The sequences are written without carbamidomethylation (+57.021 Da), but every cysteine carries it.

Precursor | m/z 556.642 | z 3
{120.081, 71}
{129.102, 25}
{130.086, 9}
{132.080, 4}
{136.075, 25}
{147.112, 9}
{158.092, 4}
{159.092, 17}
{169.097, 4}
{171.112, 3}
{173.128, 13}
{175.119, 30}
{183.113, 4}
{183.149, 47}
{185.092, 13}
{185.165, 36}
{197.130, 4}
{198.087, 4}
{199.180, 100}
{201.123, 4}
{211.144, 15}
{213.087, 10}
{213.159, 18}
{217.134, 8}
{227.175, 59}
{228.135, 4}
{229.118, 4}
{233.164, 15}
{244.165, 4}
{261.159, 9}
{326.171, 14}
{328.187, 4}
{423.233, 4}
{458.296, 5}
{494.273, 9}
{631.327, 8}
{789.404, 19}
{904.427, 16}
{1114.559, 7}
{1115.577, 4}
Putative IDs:
1) IIIVDPIDGTHAFTR, 0.99
Modifications: none
Bond coverage: 8 of 14
Measured neutral mass: 1666.904 Da
Peak labels:
199.180 a(2)+
120.081 Imm-F
227.175 b(2)+
183.149 int. PI-CO
185.165 int. IV-CO
175.119 y(1)+
789.404 y(7)+
213.159 int. IV
904.427 y(8)+
211.144 int. PI
326.171 int. DPI
185.092 int. DP-CO
213.087 int. DP
494.273 y(4)+
631.327 y(5)+
1114.559 y(10)+
201.123 int. ID-CO
158.092 y(1)-NH3+
423.233 y(3)+
229.118 int. ID
328.187 int. IVD

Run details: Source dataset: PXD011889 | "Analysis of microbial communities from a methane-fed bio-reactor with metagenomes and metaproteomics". Sample details: organism: bioreactor microbial community (Methylocystis, Pseudoxanthomonas, Meiothermus); treatment: methane with selenate as electron acceptor. Cleaved with trypsin. Spectra from Q Exactive Plus, fragmentation method HCD.